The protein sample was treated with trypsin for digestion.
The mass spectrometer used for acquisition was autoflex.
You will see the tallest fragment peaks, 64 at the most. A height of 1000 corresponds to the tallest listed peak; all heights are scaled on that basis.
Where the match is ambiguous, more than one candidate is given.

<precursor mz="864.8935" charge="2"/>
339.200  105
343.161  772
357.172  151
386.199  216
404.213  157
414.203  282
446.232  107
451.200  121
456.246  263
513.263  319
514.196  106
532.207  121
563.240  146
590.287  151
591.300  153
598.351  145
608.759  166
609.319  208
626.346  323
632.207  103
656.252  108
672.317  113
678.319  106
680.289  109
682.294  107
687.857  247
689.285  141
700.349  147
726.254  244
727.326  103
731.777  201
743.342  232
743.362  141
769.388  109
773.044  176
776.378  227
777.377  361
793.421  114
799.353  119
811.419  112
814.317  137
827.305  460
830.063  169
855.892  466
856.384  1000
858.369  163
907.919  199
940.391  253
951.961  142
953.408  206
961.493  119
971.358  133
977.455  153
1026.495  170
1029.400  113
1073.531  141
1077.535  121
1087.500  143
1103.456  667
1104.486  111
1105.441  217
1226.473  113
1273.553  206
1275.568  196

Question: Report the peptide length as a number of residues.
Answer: Residue count: 14.

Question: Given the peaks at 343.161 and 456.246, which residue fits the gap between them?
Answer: They sit 113.085 apart, and that matches leucine or isoleucine (L/I) (residue mass 113.084).

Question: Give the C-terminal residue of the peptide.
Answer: Arginine [R].

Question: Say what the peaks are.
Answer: 451.200 is y3, 726.254 is y5, 827.305 is y6, 940.391 is y7, 1103.456 is y8, 608.759 is y9++, 1273.553 is y10, 343.161 is b3, 456.246 is b4, 513.263 is b5, 626.346 is b6, 609.319 is b6-NH3, 855.892 is p-H2O++, 856.384 is p-NH3++

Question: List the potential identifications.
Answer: VNEIGIYLTDC[+57.0215]M[+15.9949]ER 0.99

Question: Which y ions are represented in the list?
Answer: y3, y5, y6, y7, y8, y9 and y10.

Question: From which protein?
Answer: Ectonucleoside triphosphate diphosphohydrolase 1 (ENTPD1, P49961), residues 98 to 111.

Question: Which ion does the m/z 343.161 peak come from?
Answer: What appears at m/z 343.161 is b3, namely the first 3 residues (VNE), charge 1+.